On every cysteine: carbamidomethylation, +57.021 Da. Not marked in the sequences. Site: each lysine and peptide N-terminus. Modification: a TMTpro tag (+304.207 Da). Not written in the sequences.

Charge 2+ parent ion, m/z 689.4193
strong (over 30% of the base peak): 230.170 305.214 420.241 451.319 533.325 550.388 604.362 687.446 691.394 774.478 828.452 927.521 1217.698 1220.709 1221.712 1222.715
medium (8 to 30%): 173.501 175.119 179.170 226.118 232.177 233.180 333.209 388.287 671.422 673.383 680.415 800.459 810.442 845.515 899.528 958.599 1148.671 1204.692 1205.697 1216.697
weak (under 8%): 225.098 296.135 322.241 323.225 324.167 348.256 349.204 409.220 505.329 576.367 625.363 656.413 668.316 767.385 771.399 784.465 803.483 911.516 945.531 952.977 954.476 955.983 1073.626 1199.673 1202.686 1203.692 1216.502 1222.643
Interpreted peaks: 451.319 y_1, 550.388 y_2, 687.446 y_3, 774.478 y_4, 845.515 y_5, 958.599 y_6, 420.241 b_1, 533.325 b_2, 604.362 b_3, 691.394 b_4, 828.452 b_5, 927.521 b_6, 673.383 b_4-H2O, 810.442 b_5-H2O, 505.329 a_2, 576.367 a_3, 800.459 a_5, 899.528 a_6, 680.415 precursor-H2O++, 225.098 SH internal, 296.135 ASH internal, 324.167 SHV internal, 409.220 IASH internal, 305.214 tag ion
Sequence: DIASHVK (confident)
Mass error: -2.4 ppm
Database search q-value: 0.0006
Precursor neutral mass: 1376.824 Da
Stretches of unproven order: none

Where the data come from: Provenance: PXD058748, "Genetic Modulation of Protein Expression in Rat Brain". The biological source of the sample is Rattus norvegicus. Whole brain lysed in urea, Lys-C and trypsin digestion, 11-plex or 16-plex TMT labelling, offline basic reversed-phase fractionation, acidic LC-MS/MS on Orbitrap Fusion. Protein digestion was performed with trypsin. Instrument and fragmentation method: Orbitrap Fusion, HCD.